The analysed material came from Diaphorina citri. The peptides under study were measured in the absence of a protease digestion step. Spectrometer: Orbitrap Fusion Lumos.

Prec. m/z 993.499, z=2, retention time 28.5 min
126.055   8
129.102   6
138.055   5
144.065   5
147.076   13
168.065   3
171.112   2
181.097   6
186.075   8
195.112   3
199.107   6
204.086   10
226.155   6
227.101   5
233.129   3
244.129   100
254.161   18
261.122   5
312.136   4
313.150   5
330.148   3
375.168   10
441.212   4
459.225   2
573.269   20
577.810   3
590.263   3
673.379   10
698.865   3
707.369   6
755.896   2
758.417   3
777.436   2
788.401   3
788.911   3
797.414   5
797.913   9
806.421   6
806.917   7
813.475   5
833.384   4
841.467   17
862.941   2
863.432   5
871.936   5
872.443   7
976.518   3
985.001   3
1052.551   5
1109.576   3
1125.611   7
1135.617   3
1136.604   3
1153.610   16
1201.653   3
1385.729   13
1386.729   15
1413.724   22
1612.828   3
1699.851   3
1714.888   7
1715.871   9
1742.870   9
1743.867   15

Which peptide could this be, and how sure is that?
#1 RPPPPQPAPNTPYPTMPQ | 0.99

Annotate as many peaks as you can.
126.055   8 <none>
129.102   6 <none>
138.055   5 <none>
144.065   5 <none>
147.076   13 <y1>
168.065   3 <none>
171.112   2 <internal TP-CO>
181.097   6 <internal TP-H2O>
186.075   8 <none>
195.112   3 <internal PP>
199.107   6 <internal TP>
204.086   10 <none>
226.155   6 <none>
227.101   5 <y2-NH3>
233.129   3 <internal PY-CO>
244.129   100 <y2>
254.161   18 <b2>
261.122   5 <internal PY>
312.136   4 <internal PTM-H2O>
313.150   5 <internal PNT>
330.148   3 <internal PTM>
375.168   10 <y3>
441.212   4 <none>
459.225   2 <internal TPYP>
573.269   20 <y5>
577.810   3 <none>
590.263   3 <internal PYPTM>
673.379   10 <b6>
698.865   3 <none>
707.369   6 <b13++>
755.896   2 <b14++>
758.417   3 <none>
777.436   2 <none>
788.401   3 <none>
788.911   3 <none>
797.414   5 <b15-H2O++>
797.913   9 <b15-H2O++ isotope>
806.421   6 <b15++>
806.917   7 <b15++ isotope>
813.475   5 <a8>
833.384   4 <y7>
841.467   17 <b8>
862.941   2 <none>
863.432   5 <none>
871.936   5 <b16++>
872.443   7 <b16++ isotope>
976.518   3 <none>
985.001   3 <none>
1052.551   5 <none>
1109.576   3 <none>
1125.611   7 <a11>
1135.617   3 <none>
1136.604   3 <none>
1153.610   16 <b11>
1201.653   3 <none>
1385.729   13 <a13>
1386.729   15 <a13 isotope>
1413.724   22 <b13>
1612.828   3 <none>
1699.851   3 <none>
1714.888   7 <none>
1715.871   9 <none>
1742.870   9 <b16>
1743.867   15 <b16 isotope>